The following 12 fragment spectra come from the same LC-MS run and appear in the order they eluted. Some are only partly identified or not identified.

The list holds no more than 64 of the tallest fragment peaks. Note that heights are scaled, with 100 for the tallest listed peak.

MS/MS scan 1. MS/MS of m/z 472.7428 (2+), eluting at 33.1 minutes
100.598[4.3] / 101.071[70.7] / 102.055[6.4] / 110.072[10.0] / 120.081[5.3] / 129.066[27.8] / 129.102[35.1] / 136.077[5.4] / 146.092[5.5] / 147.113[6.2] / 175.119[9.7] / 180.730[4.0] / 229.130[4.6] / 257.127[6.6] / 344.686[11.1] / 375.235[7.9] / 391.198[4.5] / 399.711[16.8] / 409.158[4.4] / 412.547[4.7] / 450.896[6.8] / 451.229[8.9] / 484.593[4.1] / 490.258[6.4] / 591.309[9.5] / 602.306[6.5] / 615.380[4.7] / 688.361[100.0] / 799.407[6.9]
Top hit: GAQPTDTVR (99%)
Peak assignments:
- a2, 101.071
- b2, 129.066
- y1, 175.119
- a3, 229.130
- b3, 257.127
- y6++, 344.686
- y3, 375.235
- y7-H2O++, 399.711
- y4, 490.258
- y5, 591.309
- y6, 688.361

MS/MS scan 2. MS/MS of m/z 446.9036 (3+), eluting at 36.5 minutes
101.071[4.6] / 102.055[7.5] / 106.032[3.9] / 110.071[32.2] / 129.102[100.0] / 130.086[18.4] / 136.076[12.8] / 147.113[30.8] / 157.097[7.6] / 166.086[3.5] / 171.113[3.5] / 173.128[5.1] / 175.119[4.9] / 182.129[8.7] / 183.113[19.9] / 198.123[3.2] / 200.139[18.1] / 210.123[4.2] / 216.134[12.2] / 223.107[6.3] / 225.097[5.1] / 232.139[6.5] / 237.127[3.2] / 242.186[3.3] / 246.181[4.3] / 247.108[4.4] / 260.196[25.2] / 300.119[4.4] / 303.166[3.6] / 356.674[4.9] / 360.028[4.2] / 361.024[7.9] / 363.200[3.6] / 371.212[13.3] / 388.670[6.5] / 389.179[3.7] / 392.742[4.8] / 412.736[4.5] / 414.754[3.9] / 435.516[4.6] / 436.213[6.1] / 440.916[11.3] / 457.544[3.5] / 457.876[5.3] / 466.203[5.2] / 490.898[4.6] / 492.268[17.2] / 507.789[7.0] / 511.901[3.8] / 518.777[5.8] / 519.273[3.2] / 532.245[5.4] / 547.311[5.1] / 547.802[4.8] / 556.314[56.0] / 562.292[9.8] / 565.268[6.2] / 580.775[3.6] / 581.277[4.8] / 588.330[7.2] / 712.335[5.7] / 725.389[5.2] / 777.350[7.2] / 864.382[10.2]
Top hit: SKSPDVHNVDIK (99%)
Peak assignments:
- imm. H, 110.071
- y1-H2O, 129.102
- y1-NH3, 130.086
- y1, 147.113
- b2-H2O, 198.123
- b2, 216.134
- y2-H2O, 242.186
- y2, 260.196
- int. SPD, 300.119
- b3, 303.166
- y6++, 363.200
- y7++, 412.736
- int. DVHN, 466.203
- y9++, 518.777
- y10++, 562.292
- y5, 588.330
- y6, 725.389

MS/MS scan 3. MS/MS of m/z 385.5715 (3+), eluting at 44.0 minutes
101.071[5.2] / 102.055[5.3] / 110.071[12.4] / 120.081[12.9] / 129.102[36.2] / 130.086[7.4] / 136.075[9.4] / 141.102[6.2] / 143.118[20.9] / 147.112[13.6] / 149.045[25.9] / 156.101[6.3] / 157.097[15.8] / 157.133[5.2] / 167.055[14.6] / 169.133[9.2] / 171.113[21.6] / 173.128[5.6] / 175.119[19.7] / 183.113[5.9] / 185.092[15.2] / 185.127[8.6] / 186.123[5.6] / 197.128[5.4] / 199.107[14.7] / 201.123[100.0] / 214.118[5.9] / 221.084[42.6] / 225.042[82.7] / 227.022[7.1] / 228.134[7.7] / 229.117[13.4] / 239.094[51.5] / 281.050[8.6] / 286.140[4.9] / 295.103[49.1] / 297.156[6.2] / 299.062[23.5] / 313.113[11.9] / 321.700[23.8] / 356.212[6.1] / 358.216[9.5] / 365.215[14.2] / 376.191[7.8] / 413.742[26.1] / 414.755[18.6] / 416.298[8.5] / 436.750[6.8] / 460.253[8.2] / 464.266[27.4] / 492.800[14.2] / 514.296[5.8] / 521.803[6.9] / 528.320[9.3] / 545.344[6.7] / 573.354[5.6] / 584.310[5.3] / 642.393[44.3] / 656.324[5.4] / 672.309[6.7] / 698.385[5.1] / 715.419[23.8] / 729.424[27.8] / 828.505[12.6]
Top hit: VAGVLGNQLKR (99%)
Peak assignments:
- imm. Q, 101.071
- a2, 143.118
- b2, 171.113
- y1, 175.119
- b3, 228.134
- y6++, 358.216
- y7++, 414.755
- y3, 416.298
- y9++, 492.800
- y10++, 528.320
- y6, 715.419
- y7, 828.505

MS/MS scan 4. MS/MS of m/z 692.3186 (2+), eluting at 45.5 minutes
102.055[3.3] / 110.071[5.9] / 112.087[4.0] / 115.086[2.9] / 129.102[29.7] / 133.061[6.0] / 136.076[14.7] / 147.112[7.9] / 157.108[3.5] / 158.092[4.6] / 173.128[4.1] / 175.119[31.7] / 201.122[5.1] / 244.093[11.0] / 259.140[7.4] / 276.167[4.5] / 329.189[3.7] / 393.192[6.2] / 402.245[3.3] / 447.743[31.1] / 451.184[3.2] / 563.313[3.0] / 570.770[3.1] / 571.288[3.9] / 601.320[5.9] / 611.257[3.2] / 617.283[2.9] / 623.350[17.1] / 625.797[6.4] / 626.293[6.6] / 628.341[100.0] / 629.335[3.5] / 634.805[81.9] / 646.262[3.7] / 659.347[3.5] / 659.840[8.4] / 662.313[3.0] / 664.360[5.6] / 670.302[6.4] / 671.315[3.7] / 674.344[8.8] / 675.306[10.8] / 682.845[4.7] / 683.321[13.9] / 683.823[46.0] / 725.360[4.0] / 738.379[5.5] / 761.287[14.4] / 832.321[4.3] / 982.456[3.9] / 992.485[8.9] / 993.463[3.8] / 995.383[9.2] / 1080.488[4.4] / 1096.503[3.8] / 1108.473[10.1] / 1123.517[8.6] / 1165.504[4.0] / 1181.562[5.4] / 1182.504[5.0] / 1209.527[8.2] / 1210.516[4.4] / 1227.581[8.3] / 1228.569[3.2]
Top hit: DQMDRDAYLTR (99%)
Peak assignments:
- imm. R-NH3, 112.087
- imm. Y, 136.076
- y1-H2O, 157.108
- y1-NH3, 158.092
- y1, 175.119
- b2, 244.093
- y2-NH3, 259.140
- y2, 276.167
- y7++, 447.743
- y5, 623.350
- y10-H2O++, 625.797
- y10-NH3++, 626.293
- y10++, 634.805
- b5, 646.262
- y6, 738.379
- b6, 761.287
- b7, 832.321
- y8-NH3, 992.485
- b8, 995.383
- b9, 1108.473
- y9-NH3, 1123.517
- b10, 1209.527

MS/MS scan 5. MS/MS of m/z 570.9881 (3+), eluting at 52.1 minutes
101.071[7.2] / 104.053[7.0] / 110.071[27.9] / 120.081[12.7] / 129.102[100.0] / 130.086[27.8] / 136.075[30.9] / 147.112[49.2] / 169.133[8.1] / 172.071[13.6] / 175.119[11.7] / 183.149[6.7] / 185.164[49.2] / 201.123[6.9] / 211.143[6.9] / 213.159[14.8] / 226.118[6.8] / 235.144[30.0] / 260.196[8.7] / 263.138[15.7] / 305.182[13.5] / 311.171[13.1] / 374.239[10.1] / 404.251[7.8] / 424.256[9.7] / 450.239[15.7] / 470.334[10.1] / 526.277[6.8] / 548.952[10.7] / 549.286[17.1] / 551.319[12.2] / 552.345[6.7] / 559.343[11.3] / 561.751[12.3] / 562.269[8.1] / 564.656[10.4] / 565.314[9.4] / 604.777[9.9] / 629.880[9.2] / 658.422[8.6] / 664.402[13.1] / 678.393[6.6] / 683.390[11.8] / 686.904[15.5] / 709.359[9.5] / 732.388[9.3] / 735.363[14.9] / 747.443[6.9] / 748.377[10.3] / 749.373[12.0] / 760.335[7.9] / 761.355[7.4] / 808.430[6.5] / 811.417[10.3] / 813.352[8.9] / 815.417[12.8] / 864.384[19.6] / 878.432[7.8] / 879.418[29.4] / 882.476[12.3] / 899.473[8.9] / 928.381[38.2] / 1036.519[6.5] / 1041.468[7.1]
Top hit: [Gln->pyro-Glu]-QNINGDKFNVKPILK (90%)
Peak assignments:
- imm. Q, 101.071
- imm. F, 120.081
- y1-H2O, 129.102
- y1-NH3, 130.086
- y1, 147.112
- y2, 260.196
- a3, 311.171
- y4, 470.334
- parent-NH3+++, 565.314
- y11++, 629.880
- y12-NH3++, 678.393
- y12++, 686.904
Likely interfering peptide: NGSAM[Oxidation]LFVSAK (2+), giving b2 172.071, y3 305.182, y4 404.251, y5 551.319, y6 664.402, y8 882.476

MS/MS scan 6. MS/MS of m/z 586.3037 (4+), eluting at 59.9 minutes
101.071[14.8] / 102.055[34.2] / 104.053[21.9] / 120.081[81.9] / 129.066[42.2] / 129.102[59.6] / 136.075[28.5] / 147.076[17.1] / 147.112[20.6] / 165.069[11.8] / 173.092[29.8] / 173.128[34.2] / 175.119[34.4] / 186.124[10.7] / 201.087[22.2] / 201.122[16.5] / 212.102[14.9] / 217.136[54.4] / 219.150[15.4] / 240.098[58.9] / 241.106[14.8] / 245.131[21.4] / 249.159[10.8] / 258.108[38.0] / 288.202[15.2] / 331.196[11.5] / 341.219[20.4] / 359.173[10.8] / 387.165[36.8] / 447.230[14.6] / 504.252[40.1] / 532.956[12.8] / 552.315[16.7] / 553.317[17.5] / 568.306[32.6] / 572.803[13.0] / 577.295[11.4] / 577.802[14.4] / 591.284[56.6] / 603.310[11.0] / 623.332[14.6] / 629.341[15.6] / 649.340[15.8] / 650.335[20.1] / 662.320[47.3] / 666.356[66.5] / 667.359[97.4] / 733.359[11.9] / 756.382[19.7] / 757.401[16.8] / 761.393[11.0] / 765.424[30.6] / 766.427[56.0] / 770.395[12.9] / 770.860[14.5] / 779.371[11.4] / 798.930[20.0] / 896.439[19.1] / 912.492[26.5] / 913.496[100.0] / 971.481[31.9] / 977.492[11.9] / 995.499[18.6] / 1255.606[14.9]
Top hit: M[Oxidation]QVGDKAPEILGINEKGEEIR (90%)
Peak assignments:
- imm. Q, 101.071
- imm. E, 102.055
- imm. M, 104.053
- y1, 175.119
- b2-CH4SO, 212.102
- y2, 288.202
- y14+++, 532.956
- y10++, 572.803
- y5, 603.310
- y11++, 629.341
- y14++, 798.930
Likely interfering peptide: MLAGKPYFSVASGGGTGR (3+), giving b2 245.131, y5 447.230, y6 504.252, y7 591.284, y8 662.320, y9 761.393, b9 995.499, y13 1255.606

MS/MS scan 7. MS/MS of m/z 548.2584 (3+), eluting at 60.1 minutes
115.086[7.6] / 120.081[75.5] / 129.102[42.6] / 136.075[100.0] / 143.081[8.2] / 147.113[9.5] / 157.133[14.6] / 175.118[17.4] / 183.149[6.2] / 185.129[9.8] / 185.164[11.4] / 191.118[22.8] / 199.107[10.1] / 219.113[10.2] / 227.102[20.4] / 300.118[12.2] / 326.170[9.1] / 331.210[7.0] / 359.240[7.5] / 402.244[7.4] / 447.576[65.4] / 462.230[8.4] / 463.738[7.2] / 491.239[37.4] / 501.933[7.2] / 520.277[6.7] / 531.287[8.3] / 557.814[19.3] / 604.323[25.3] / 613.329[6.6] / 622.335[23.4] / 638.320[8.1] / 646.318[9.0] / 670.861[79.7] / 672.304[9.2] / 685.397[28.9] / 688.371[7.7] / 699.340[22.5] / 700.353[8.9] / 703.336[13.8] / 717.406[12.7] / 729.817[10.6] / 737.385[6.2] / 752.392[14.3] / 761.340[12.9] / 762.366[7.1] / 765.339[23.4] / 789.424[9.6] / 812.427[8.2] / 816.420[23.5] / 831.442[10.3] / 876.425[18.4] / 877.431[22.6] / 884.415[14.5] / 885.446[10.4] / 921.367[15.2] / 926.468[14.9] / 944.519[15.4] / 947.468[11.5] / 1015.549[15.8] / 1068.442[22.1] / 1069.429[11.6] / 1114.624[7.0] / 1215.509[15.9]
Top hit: IADKFFC[Carbamidomethyl]DDEINR (99%)
Peak assignments:
- imm. F, 120.081
- a2, 157.133
- y1, 175.118
- b2, 185.129
- y3, 402.244
- int. ADKF, 462.230
- y4, 531.287
- y5, 646.318
- y10++, 672.304
- y11++, 729.817
- y6, 761.340
- y12++, 765.339
- y7, 921.367
- y8, 1068.442
- y9, 1215.509
Likely interfering peptide: TERPTNLNLLC[Carbamidomethyl]GVR (3+), giving y3 331.210, y4 491.239, y5 604.323, b6 699.340, y6 717.406, b7 812.427, y7 831.442, b8 926.468

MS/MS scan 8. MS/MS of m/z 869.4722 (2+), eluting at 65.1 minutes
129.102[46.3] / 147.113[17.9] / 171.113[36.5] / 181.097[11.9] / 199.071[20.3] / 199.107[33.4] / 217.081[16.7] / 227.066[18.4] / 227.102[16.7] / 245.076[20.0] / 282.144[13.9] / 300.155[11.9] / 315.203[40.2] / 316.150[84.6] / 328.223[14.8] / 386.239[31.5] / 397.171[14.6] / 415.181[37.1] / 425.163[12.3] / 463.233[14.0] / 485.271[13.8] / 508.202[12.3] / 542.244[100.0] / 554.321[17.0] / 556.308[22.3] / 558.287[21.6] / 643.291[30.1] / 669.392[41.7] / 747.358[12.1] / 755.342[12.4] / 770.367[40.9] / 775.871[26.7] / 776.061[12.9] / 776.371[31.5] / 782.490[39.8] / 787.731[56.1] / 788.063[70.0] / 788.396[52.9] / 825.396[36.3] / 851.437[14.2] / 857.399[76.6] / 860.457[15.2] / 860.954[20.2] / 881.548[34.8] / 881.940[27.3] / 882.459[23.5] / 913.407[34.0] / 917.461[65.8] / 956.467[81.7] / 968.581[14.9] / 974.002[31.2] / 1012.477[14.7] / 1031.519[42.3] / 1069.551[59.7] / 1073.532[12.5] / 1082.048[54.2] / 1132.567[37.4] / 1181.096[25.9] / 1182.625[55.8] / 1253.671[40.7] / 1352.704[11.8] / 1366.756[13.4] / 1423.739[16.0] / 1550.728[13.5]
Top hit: KNELALIVSPDGDAPAK (99%)
Peak assignments:
- y1-H2O, 129.102
- y1, 147.113
- y3, 315.203
- y4, 386.239
- b4, 485.271
- b5, 556.308
- y6, 558.287
- b6, 669.392
- y8, 770.367
- y9, 857.399
- parent-NH3++, 860.954
- b8, 881.548
- y10, 956.467
- b9, 968.581
- y11, 1069.551
- y12, 1182.625
- y13, 1253.671
- b13, 1352.704
- y14, 1366.756
- b14, 1423.739
Likely interfering peptide: EDPTTDIAIVGHTDKVGTYEANMK (3+), giving b2 245.076, y4 463.233, y6 755.342, y8 913.407, y9 1012.477, y14 1550.728

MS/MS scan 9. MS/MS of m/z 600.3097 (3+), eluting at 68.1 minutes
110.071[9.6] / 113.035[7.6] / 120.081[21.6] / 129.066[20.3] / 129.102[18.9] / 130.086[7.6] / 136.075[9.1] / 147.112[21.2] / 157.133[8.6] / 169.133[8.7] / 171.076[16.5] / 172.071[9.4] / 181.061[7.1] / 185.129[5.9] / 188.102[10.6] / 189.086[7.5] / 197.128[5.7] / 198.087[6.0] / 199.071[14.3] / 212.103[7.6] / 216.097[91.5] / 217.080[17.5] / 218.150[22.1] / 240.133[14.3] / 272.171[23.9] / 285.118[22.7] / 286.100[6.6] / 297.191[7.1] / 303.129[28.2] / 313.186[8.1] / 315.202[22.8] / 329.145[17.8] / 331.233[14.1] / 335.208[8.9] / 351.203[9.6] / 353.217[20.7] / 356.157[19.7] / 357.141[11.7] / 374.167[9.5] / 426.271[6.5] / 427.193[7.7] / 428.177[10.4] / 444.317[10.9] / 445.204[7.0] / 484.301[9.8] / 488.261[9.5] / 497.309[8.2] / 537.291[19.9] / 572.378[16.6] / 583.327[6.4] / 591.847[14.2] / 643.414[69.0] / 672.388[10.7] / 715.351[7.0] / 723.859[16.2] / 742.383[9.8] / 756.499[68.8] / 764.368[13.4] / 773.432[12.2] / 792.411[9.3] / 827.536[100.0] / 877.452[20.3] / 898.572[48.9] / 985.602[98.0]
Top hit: [Gln->pyro-Glu]-QKLPSNNGGFTAIHFGK (90%)
Peak assignments:
- imm. H, 110.071
- imm. F, 120.081
- y1-H2O, 129.102
- y1-NH3, 130.086
- y1, 147.112
- b2, 240.133
- b3-H2O, 335.208
- y3, 351.203
- b3, 353.217
- y4, 488.261
- y6, 672.388
- y14-NH3++, 715.351
- y14++, 723.859
- y7, 773.432
Likely interfering peptide: TNSAALAQILAK (2+), giving b2 216.097, y2 218.150, b3 303.129, y3 331.233, b4 374.167, y4 444.317, b5 445.204, y5 572.378, y6 643.414, y7 756.499, y8 827.536, y9 898.572, y10 985.602

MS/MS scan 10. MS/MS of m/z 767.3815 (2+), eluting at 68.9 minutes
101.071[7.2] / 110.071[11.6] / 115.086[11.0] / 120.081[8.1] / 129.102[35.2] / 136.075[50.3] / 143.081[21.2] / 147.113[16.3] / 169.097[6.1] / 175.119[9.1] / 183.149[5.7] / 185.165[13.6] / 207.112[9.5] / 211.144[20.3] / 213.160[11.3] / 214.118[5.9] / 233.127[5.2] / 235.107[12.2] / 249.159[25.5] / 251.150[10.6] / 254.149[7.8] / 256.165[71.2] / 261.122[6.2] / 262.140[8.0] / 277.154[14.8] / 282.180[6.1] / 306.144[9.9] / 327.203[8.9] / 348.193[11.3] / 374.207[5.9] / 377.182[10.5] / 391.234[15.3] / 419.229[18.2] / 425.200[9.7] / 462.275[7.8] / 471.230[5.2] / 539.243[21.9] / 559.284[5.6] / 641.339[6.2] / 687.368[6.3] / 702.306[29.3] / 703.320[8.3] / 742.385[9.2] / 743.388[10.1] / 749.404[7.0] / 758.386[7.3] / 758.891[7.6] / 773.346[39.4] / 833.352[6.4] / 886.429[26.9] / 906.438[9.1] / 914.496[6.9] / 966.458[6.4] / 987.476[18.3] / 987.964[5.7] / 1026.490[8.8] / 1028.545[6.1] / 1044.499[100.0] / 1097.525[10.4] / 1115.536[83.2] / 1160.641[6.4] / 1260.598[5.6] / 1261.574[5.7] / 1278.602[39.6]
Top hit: AALYAGTLAYNYDK (99%)
Peak assignments:
- a2, 115.086
- y1-H2O, 129.102
- imm. Y, 136.075
- b2, 143.081
- y1, 147.113
- int. YA-CO, 207.112
- int. YA, 235.107
- int. LY-CO, 249.159
- b3, 256.165
- y2, 262.140
- int. LY, 277.154
- int. ALY, 348.193
- a4, 391.234
- b4, 419.229
- y3, 425.200
- y4, 539.243
- y5, 702.306
- y6, 773.346
- y7, 886.429
- y8, 987.476
- y9-H2O, 1026.490
- y9, 1044.499
- y10-H2O, 1097.525
- y10, 1115.536
- y11-H2O, 1260.598
- y11-NH3, 1261.574
- y11, 1278.602

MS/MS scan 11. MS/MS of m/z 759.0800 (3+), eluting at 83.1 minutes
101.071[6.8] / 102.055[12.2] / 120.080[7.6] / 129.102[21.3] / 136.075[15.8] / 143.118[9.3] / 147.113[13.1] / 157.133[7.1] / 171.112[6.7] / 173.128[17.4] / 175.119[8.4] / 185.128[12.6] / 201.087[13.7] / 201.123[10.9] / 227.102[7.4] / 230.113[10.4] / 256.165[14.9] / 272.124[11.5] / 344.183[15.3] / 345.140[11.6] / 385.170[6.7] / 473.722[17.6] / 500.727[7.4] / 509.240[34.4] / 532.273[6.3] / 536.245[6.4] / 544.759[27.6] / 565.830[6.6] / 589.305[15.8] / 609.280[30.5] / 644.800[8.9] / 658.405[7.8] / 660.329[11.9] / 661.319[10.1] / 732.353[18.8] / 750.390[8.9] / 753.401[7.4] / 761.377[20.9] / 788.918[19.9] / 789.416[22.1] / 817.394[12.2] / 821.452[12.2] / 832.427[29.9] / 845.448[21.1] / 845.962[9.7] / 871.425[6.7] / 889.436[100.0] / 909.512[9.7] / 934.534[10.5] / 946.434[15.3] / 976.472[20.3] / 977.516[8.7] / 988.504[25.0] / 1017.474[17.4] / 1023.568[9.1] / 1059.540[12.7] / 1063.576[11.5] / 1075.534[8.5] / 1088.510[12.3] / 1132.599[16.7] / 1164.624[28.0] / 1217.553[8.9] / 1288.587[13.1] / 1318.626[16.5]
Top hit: TQDIKLPSFDGLKSENIITR (90%)
Peak assignments:
- imm. Q, 101.071
- imm. E, 102.055
- imm. F, 120.080
- y1, 175.119
- b2, 230.113
- b3, 345.140
- y10++, 565.830
- parent-NH3+++, 753.401
- y14++, 788.918
- y14++ isotope, 789.416
- y16++, 909.512
- y18++, 1023.568
Likely interfering peptide: NNFRDAVEAAEAVGATQDELR (3+), giving y4 532.273, y5 660.329, y6 761.377, b7 817.394, y8 889.436, b8 946.434, y9 988.504, b9 1017.474, y10 1059.540, b10 1088.510, b11 1217.553, b12 1288.587

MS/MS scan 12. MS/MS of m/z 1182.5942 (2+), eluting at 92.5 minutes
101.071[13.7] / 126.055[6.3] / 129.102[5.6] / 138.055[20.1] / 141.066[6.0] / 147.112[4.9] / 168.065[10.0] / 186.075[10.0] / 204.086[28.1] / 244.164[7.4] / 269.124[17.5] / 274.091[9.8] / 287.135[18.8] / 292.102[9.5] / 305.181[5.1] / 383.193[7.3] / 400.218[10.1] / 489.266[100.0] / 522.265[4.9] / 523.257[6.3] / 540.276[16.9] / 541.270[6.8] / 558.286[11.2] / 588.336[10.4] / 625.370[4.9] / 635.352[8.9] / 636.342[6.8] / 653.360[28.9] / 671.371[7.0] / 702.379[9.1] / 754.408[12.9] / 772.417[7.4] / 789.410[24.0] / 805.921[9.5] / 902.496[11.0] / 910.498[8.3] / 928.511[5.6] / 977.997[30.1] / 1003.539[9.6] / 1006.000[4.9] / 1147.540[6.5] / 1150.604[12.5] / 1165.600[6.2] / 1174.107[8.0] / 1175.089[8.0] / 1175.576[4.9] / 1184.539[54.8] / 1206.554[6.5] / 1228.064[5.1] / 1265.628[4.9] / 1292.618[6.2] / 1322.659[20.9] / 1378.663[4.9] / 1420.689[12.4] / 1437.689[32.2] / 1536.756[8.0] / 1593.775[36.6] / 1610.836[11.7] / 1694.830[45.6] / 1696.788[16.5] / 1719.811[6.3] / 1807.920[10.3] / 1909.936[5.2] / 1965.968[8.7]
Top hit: [Gln->pyro-Glu]-QLSASGVEPQVDNLNTHSFLPK (60%)
Peak assignments:
- imm. Q, 101.071
- y1-H2O, 129.102
- y1, 147.112
- y2, 244.164
- b4, 383.193
Likely interfering peptide: GTQLGTITGVDGDFTLSNVPSSAK (2+), giving b3 287.135, y3 305.181, b4 400.218, y5 489.266, b6 558.286, y6 588.336, b7 671.371, y7 702.379, b8 772.417, y8 789.410, y9 902.496, b10 928.511, y10 1003.539, y11 1150.604, y13 1322.659, y14 1437.689, y15 1536.756, y16 1593.775, y17 1694.830, y20 1965.968

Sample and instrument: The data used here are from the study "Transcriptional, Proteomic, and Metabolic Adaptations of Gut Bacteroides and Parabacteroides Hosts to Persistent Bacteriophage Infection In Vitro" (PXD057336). Protease for the digest: trypsin. For these measurements the instrument was Orbitrap Exploris 480 and fragmentation was done by HCD.